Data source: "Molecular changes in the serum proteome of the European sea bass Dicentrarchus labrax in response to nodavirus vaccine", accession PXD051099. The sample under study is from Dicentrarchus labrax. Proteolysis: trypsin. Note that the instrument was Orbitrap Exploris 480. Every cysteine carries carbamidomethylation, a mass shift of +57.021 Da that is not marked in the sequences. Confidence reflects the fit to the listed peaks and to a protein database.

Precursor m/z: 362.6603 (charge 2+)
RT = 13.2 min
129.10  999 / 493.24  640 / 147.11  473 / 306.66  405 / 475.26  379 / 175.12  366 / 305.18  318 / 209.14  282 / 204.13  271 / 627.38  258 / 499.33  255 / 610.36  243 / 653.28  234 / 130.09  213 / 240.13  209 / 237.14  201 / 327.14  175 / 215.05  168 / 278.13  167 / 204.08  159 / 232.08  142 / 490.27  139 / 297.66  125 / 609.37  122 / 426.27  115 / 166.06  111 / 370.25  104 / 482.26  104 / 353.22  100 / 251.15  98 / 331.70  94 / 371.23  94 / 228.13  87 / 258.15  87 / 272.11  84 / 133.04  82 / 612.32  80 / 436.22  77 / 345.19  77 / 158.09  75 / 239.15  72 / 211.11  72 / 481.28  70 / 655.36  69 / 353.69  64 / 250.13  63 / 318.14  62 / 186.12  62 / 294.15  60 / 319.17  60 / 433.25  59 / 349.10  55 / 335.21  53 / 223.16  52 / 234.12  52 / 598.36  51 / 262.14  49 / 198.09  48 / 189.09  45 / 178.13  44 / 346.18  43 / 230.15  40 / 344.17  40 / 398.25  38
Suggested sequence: ACGMTGK
Reliability: 0.99
Other candidates: none close
Modified residues: only the fixed ones
Elemental formula: C27H49N9O10S2
Bonds covered: 6 of 6
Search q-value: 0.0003
Protein's organism: Dicentrarchus labrax
Measured neutral mass: 723.306 Da
Annotated peaks:
mz,ion
147.11,y1
204.13,y2
305.18,y3
436.22,y4
493.24,y5
653.28,y6
327.14,y6++
232.08,b2
129.10,y1-H2O
130.09,y1-NH3
186.12,y2-H2O
204.08,a2
349.10,CGM internal
133.04,imm C(cam)